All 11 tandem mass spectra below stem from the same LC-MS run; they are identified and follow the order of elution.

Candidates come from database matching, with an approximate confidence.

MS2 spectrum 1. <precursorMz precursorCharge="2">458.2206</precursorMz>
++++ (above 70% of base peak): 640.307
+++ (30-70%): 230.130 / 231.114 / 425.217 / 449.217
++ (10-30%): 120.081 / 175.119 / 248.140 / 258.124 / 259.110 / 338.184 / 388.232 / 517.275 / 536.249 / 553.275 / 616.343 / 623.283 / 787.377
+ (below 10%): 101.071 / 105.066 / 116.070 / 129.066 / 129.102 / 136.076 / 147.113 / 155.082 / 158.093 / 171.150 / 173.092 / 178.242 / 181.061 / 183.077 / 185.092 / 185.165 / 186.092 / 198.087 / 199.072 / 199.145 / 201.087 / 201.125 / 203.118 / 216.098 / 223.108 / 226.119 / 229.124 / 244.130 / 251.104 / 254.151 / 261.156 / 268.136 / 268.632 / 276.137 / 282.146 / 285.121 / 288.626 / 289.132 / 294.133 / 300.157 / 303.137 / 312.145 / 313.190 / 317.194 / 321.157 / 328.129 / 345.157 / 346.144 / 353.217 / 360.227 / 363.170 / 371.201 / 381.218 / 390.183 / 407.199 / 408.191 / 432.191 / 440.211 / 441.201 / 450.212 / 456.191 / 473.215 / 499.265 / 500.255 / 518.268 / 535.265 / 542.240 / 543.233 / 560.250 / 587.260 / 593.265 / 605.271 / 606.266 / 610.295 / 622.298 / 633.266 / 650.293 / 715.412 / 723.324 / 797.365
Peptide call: QFSQSYR (secure, 99%)
Fragment ions:
175.12	y(1)
338.18	y(2)
425.22	y(3)
553.28	y(4)
640.31	y(5)
787.38	y(6)
276.14	b(2)
363.17	b(3)
158.09	y(1)-NH3
321.16	y(2)-NH3
408.19	y(3)-NH3
535.27	y(4)-H2O
536.25	y(4)-NH3
268.14	y(4)-H2O++
622.30	y(5)-H2O
623.28	y(5)-NH3
312.15	y(5)-NH3++
258.12	b(2)-H2O
259.11	b(2)-NH3
345.16	b(3)-H2O
346.14	b(3)-NH3
473.22	b(4)-H2O
560.25	b(5)-H2O
101.07	a(1)
248.14	a(2)
449.22	prec-H2O++
198.09	internal SQ-H2O
216.10	internal SQ
223.11	internal SY-CO
251.10	internal SY
120.08	imm(F)
136.08	imm(Y)

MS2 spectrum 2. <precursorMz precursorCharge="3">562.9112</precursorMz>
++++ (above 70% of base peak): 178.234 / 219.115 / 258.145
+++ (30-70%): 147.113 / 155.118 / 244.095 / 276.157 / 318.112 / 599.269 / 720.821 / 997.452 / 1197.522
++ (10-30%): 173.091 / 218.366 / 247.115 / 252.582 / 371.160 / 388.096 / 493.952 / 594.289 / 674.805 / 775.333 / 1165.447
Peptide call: M(ox)VNEAESFKDEDEK (probable, 90%)
Fragment ions:
147.11	y(1)
276.16	y(2)
997.45	y(8)
1197.52	y(10)
599.27	y(10)++
720.82	y(12)++
247.12	b(2)
258.15	y(2)-H2O
219.12	a(2)
244.10	internal NE

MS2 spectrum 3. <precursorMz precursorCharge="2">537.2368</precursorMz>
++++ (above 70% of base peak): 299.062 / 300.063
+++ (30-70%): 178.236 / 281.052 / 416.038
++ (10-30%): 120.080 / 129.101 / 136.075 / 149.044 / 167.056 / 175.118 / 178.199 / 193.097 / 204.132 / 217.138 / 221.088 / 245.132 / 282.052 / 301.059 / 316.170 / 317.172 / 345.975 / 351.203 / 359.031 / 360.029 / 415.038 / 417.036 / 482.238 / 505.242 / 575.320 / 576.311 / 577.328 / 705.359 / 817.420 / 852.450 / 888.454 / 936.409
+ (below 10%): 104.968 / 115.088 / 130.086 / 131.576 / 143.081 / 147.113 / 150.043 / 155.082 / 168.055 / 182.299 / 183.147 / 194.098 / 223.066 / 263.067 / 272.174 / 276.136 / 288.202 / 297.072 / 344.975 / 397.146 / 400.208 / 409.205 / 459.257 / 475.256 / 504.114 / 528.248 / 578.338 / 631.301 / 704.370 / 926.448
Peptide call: M(ox)DTDIMFGK (probable, 90%)
Fragment ions:
147.11	y(1)
204.13	y(2)
351.20	y(3)
482.24	y(4)
263.07	b(2)
129.10	y(1)-H2O
130.09	y(1)-NH3
120.08	imm(F)

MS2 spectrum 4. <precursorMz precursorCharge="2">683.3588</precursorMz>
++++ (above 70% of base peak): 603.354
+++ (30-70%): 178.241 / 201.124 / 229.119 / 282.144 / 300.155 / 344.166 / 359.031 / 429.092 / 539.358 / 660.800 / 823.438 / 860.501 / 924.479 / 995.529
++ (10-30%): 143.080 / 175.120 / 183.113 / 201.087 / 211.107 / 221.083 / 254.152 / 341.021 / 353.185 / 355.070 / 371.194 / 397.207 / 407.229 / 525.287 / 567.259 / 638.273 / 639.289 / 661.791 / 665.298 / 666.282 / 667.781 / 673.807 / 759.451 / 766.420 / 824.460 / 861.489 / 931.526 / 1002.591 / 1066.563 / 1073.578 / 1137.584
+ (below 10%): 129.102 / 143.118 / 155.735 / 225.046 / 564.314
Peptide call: EVAAATGYPVM(ox)LK (secure, 99%)
Fragment ions:
407.23	y(3)
603.35	y(5)
766.42	y(6)
823.44	y(7)
924.48	y(8)
995.53	y(9)
1066.56	y(10)
1137.58	y(11)
229.12	b(2)
300.16	b(3)
371.19	b(4)
129.10	y(1)-H2O
539.36	y(5)-CH4SO
931.53	y(9)-CH4SO
211.11	b(2)-H2O
282.14	b(3)-H2O
353.19	b(4)-H2O
201.12	a(2)
143.08	internal AA
344.17	internal PVM(ox)

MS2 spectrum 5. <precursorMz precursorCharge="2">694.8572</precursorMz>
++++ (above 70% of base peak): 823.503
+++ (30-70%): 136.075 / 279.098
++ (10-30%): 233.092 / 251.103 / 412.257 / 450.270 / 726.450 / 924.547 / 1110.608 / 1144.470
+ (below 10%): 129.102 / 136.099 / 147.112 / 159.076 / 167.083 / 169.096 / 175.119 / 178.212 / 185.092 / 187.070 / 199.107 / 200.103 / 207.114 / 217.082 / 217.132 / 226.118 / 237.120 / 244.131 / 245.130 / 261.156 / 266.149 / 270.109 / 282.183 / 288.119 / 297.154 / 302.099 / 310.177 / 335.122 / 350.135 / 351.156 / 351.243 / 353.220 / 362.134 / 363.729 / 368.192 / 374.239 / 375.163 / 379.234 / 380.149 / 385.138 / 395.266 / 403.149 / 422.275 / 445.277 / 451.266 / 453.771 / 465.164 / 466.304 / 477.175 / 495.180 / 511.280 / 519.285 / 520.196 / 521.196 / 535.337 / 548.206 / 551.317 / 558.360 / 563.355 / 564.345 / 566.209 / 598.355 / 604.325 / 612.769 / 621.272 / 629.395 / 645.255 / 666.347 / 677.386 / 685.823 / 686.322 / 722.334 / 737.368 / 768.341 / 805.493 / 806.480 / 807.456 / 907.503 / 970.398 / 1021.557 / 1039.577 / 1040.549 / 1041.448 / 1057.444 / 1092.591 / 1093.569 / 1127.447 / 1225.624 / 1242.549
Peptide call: YDADTPPALALNK (secure, 99%)
Fragment ions:
147.11	y(1)
261.16	y(2)
374.24	y(3)
445.28	y(4)
558.36	y(5)
629.40	y(6)
726.45	y(7)
363.73	y(7)++
823.50	y(8)
412.26	y(8)++
924.55	y(9)
1039.58	y(10)
1110.61	y(11)
279.10	b(2)
350.14	b(3)
465.16	b(4)
566.21	b(5)
129.10	y(1)-H2O
244.13	y(2)-NH3
806.48	y(8)-NH3
453.77	y(9)-H2O++
1021.56	y(10)-H2O
604.33	y(12)-H2O++
645.26	b(6)-H2O
251.10	a(2)
159.08	internal DA-CO
169.10	internal PA
187.07	internal DA
199.11	internal TP
217.08	internal DT
266.15	internal PPA
270.11	internal ADT-H2O
282.18	internal PAL
288.12	internal ADT
302.10	internal DAD
353.22	internal PALA
379.23	internal PPAL
450.27	internal PPALA
466.30	internal PALAL
563.36	internal PPALAL
136.08	imm(Y)

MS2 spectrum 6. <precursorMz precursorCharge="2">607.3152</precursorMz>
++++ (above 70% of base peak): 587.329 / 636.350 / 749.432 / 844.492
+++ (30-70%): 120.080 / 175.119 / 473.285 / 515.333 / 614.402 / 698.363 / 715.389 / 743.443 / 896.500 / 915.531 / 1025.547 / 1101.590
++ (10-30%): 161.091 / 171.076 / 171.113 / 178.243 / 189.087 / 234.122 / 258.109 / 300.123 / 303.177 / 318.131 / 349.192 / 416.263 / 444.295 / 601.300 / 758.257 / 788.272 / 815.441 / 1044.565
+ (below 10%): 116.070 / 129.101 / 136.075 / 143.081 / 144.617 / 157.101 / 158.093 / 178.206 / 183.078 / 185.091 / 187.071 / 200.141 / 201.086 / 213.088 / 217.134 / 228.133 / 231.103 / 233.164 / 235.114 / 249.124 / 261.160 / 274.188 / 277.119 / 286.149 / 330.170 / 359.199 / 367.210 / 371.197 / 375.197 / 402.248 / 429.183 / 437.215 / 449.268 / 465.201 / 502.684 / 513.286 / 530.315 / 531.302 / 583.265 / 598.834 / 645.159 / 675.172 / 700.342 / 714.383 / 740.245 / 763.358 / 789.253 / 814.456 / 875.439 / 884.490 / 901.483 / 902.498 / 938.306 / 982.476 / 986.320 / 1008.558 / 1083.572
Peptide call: STEFLYAQVR (secure, 99%)
Fragment ions:
175.12	y(1)
274.19	y(2)
402.25	y(3)
473.29	y(4)
636.35	y(5)
749.43	y(6)
896.50	y(7)
1025.55	y(8)
189.09	b(2)
318.13	b(3)
465.20	b(4)
158.09	y(1)-NH3
171.08	b(2)-H2O
300.12	b(3)-H2O
161.09	a(2)
120.08	imm(F)
136.08	imm(Y)

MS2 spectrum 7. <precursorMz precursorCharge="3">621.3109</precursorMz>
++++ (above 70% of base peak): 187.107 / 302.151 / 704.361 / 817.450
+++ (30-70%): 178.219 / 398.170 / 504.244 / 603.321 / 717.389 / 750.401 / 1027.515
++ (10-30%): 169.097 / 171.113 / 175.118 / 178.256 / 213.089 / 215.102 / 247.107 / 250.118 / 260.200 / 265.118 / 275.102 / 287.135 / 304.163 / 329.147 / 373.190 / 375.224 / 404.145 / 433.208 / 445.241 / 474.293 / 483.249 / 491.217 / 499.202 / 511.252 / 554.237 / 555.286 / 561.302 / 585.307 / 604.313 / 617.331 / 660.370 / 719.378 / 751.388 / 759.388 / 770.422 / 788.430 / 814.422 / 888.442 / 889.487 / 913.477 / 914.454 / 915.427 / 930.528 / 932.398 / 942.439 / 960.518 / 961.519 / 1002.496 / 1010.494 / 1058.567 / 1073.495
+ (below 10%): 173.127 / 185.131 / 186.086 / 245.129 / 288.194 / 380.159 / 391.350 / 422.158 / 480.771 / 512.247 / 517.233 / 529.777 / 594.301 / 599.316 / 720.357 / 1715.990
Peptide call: EYELPDGQIITVAEER (secure, 99%)
Fragment ions:
175.12	y(1)
304.16	y(2)
433.21	y(3)
504.24	y(4)
603.32	y(5)
704.36	y(6)
817.45	y(7)
930.53	y(8)
422.16	b(3)
932.40	b(8)
287.14	y(2)-NH3
585.31	y(5)-H2O
275.10	b(2)-H2O
404.15	b(3)-H2O
517.23	b(4)-H2O
265.12	a(2)
398.17	internal PDGQ
511.25	internal PDGQI

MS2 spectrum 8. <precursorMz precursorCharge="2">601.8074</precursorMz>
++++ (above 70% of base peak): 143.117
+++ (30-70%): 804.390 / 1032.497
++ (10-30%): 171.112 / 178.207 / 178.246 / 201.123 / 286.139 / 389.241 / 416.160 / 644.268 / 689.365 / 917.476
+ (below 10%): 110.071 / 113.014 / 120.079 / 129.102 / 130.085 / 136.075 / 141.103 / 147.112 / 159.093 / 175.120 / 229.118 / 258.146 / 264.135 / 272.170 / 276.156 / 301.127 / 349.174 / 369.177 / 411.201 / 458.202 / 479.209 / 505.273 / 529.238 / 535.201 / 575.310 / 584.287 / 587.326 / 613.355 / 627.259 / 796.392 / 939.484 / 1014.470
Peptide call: GLDLDNWIEK (secure, 99%)
Fragment ions:
147.11	y(1)
276.16	y(2)
389.24	y(3)
575.31	y(4)
689.37	y(5)
804.39	y(6)
917.48	y(7)
1032.50	y(8)
171.11	b(2)
286.14	b(3)
129.10	y(1)-H2O
130.09	y(1)-NH3
1014.47	y(8)-H2O
143.12	a(2)
258.15	a(3)
201.12	internal LD-CO
229.12	internal LD
301.13	internal NW
416.16	internal DNW
529.24	internal LDNW
159.09	imm(W)

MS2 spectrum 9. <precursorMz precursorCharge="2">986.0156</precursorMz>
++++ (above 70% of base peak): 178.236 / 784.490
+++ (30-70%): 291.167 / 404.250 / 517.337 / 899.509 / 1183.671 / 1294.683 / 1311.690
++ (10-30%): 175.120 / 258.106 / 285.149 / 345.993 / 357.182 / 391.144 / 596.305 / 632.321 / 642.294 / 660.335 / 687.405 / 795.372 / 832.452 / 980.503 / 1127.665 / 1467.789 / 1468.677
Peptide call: LGADM(ox)GVQGNLDPAVLLGSK (probable, 90%)
Fragment ions:
291.17	y(3)
404.25	y(4)
517.34	y(5)
784.49	y(8)
899.51	y(9)
1183.67	y(12)
1467.79	y(15)
357.18	b(4)
1294.68	y(13)-NH3
596.31	b(7)-CH4SO
642.29	b(7)-H2O

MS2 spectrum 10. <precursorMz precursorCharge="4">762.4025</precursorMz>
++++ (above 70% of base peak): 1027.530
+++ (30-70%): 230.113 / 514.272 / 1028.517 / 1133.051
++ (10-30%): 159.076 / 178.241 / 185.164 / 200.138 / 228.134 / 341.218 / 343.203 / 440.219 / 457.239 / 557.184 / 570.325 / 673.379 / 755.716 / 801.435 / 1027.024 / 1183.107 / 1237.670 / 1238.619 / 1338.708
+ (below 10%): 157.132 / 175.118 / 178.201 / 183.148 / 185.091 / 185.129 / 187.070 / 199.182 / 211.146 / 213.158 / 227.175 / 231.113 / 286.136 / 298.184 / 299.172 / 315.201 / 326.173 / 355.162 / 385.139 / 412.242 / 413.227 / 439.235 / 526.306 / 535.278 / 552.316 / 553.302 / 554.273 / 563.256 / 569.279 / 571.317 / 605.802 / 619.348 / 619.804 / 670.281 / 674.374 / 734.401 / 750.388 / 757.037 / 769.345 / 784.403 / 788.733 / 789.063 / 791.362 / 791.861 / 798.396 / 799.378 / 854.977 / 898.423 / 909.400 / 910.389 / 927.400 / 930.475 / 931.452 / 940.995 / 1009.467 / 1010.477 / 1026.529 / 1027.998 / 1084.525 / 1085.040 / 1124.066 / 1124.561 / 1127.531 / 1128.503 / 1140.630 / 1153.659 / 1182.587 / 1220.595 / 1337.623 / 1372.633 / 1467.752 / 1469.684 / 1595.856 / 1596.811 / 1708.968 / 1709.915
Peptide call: SAAINIIVPDGDGDIKETPIPEQFLTHR (secure, 99%)
Fragment ions:
175.12	y(1)
413.23	y(3)
526.31	y(4)
673.38	y(5)
801.44	y(6)
930.48	y(7)
1027.53	y(8)
514.27	y(8)++
1140.63	y(9)
1237.67	y(10)
619.35	y(10)++
1338.71	y(11)
1467.75	y(12)
1595.86	y(13)
1708.97	y(14)
854.98	y(14)++
941.00	y(16)++
1027.02	y(18)++
1084.53	y(19)++
1133.05	y(20)++
755.72	y(20)+++
1182.59	y(21)++
788.73	y(21)+++
159.08	b(2)
230.11	b(3)
343.20	b(4)
457.24	b(5)
570.33	b(6)
784.40	y(6)-NH3
1124.07	y(20)-H2O++
1124.56	y(20)-NH3++
439.24	b(5)-H2O
440.22	b(5)-NH3
552.32	b(6)-H2O
553.30	b(6)-NH3
315.20	a(4)
157.13	internal AI-CO
183.15	internal PI-CO
185.13	internal AI
185.16	internal IV-CO
199.18	internal II-CO
200.14	internal IN-CO
211.15	internal PI
213.16	internal IV
227.18	internal II
228.13	internal IN
299.17	internal AIN
341.22	internal INI
355.16	internal PEQ
557.18	internal PDGDGD
789.06	y(21)+++ iso1

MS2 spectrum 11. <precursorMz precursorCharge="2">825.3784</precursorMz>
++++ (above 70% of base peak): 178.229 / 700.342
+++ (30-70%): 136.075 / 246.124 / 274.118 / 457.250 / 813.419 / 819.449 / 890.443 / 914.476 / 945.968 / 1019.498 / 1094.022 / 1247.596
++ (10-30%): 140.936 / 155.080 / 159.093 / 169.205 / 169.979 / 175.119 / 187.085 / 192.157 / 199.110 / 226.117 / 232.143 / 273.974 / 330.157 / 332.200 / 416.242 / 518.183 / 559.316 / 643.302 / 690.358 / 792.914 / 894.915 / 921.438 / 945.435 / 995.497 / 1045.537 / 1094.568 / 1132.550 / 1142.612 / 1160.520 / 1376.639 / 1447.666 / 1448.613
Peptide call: SWEDLEAEMLNGQK (secure, 99%)
Fragment ions:
559.32	y(5)
690.36	y(6)
890.44	y(8)
1019.50	y(9)
1132.55	y(10)
1247.60	y(11)
1376.64	y(12)
274.12	b(2)
518.18	b(4)
246.12	a(2)
159.09	imm(W)

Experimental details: Species: Pyropia haitanensis. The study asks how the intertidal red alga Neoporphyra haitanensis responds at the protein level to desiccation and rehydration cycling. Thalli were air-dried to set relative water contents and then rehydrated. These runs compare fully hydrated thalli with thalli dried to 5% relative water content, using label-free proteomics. Recorded for this sample: material: thalli; treatment: desiccation to 5% relative water content. Digested with trypsin. Acquisition: HCD on Orbitrap Fusion Lumos.